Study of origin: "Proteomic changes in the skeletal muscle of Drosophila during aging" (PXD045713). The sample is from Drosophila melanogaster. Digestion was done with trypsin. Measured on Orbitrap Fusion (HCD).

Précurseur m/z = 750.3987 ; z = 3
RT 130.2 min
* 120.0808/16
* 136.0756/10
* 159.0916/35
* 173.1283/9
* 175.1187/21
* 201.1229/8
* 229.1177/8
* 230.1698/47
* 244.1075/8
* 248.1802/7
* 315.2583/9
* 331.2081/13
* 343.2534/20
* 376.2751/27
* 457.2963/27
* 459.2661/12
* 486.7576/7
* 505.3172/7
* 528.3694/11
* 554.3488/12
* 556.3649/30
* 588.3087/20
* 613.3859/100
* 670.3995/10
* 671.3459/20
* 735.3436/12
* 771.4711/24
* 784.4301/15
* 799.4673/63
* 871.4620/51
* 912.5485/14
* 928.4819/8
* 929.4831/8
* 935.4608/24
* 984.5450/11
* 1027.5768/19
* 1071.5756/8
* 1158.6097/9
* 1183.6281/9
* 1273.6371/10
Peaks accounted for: 175.1187 y1 | 331.2081 y3 | 459.2661 y4 | 588.3087 y5 | 735.3436 y6 | 935.4608 y8 | 343.2534 b1 | 457.2963 b2 | 556.3649 b3 | 613.3859 b4 | 799.4673 b5 | 912.5485 b6 | 1027.5768 b7 | 671.3459 y6-CH4SO | 784.4301 y7-CH4SO | 871.4620 y8-CH4SO | 984.5450 y9-CH4SO | 1071.5756 y10-CH4SO | 1158.6097 y11-CH4SO | 1273.6371 y12-CH4SO | 1183.6281 b9-H2O | 315.2583 a1 | 528.3694 a3 | 771.4711 a5 | 173.1283 int(SL-CO) | 201.1229 int(SL) | 229.1177 int(LD) | 244.1075 int(GW) | 159.0916 immonium W | 230.1698 whole tag
Suggested sequence: [+229.1629]-LNVGWLDSSLSIM[+15.9949]EQGVR
Posterior probability: 99%
Mods: a TMT 6/10/11-plex tag on the N-terminus and oxidation on M13
Molecular formula: C95[13C]4H162N25[15N]O31S
Mass error: +0.8 ppm
Bonds covered: 13 of 17
Organism: Drosophila melanogaster
Precursor neutral mass: 2248.174 Da